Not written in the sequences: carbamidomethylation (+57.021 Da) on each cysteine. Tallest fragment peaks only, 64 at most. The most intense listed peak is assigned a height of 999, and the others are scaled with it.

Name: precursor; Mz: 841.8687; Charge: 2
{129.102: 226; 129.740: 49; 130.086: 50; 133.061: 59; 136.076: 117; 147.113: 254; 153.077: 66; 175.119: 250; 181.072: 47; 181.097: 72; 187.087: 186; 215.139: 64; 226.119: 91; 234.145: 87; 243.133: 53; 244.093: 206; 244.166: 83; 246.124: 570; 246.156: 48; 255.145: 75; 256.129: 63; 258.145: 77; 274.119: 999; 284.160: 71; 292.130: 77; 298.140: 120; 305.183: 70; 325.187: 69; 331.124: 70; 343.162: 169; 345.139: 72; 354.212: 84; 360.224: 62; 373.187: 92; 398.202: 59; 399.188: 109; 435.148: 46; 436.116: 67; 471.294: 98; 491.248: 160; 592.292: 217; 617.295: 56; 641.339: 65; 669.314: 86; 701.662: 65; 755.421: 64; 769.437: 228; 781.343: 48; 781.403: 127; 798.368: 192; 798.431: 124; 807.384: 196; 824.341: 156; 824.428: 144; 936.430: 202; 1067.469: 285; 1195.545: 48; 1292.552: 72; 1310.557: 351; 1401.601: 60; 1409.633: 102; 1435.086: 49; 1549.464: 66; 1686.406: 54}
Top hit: SWVN[+0.9840]QMESQTGEASK
Estimated confidence: 90%
Not ruled out: SWVNQ[+0.9840]MESQTGEASK (5%)
PTMs: deamidation on N4
Theoretical neutral mass: 1681.7254 Da
Intensity explained: 52%
Species: Homo sapiens
Measured neutral mass: 1681.723 Da
Fragment ions for the leading candidate: 274.119 (b2+) | 246.124 (a2+) | 1310.557 (y12+) | 1067.469 (y10+) | 147.113 (y1+) | 129.102 (y1-H2O+) | 592.292 (y6+) | 244.093 (int N[+0.9840]Q) | 936.430 (y9+) | 807.384 (y8+) | 343.162 (int VN[+0.9840]Q) | 491.248 (y5+) | 1409.633 (y13+) | 373.187 (b3+) | 234.145 (y2+) | 345.139 (int ESQ) | 1292.552 (y12-H2O+) | 305.183 (y3+) | 130.086 (y1-NH3+)

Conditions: The material is from Homo sapiens. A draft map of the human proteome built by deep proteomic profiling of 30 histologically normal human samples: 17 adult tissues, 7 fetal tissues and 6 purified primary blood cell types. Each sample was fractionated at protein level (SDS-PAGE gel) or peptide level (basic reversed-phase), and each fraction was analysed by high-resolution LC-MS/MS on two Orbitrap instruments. Sample conditions: clinical group: histologically normal; time: adult; material: monocytes; extract: basic reversed-phase peptide fractionation; method: basic reversed-phase fractionation, LTQ Orbitrap Elite; fraction: 13. Peptides were produced with trypsin as the protease. Precursor fragmentation: HCD.